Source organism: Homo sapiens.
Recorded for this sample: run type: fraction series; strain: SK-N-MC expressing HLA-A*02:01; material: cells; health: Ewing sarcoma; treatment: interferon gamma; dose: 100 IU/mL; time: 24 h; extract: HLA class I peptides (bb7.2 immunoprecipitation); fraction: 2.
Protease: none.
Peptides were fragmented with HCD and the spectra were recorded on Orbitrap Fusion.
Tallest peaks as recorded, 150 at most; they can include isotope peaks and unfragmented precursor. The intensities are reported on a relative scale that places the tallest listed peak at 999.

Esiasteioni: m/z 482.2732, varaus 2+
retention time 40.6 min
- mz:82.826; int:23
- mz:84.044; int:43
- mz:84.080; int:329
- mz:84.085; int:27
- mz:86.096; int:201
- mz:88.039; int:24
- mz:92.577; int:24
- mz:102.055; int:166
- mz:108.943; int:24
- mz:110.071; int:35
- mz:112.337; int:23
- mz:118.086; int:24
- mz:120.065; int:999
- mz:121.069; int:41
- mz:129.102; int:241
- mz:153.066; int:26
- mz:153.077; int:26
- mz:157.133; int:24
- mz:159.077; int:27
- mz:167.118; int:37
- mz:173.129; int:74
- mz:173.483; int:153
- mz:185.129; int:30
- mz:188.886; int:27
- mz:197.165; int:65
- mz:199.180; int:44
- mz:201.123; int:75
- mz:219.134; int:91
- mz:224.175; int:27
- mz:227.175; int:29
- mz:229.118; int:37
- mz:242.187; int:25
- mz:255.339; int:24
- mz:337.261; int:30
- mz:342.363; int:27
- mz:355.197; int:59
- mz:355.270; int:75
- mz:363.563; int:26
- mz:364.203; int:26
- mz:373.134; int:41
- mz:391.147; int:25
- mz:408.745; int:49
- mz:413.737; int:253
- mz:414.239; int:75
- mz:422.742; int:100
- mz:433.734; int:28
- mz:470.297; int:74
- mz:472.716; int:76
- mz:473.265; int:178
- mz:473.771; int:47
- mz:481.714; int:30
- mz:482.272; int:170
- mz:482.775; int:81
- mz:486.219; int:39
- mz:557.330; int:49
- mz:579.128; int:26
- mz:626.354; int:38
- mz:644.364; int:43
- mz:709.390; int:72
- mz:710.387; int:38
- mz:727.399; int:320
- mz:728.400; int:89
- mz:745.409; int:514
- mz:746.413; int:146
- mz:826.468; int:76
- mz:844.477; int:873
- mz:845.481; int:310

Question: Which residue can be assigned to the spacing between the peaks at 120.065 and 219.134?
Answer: The gap equals 99.069 and corresponds to valine (V), which has a residue mass of 99.068.

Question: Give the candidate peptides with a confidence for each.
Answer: KLLDSSTVT - 99%

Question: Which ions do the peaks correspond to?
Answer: 84.08 imm K-17 | 86.10 imm L/I | 88.04 imm D | 102.06 y1-18 | 120.07 y1 | 121.07 y1 M+1 | 199.18 internal LL-28 | 201.12 y2-18 | 219.13 y2 | 224.18 b2-18 | 227.18 internal LL | 229.12 internal LD | 242.19 b2 | 337.26 b3-18 | 355.27 b3 | 364.20 b7-18^2 | 391.15 internal DSST | 413.74 b8-18^2 | 414.24 b8-18^2 M+1 | 422.74 b8^2 | 470.30 b4 | 473.27 precursor-18^2 | 473.77 precursor-18^2 M+1 | 482.27 precursor^2 | 482.78 precursor^2 M+1 | 557.33 b5 | 626.35 b6-18 | 644.36 b6 | 727.40 b7-18 | 728.40 b7-18 M+1 | 745.41 b7 | 746.41 b7 M+1 | 826.47 b8-18 | 844.48 b8 | 845.48 b8 M+1

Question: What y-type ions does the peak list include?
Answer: y1 and y2.

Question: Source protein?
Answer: Proteasome subunit alpha type-6 (PSMA6, P60900), residues 59 to 67.

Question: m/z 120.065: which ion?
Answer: The annotation at m/z 120.065 is y1, which stands for the last residue (T), charge 1+.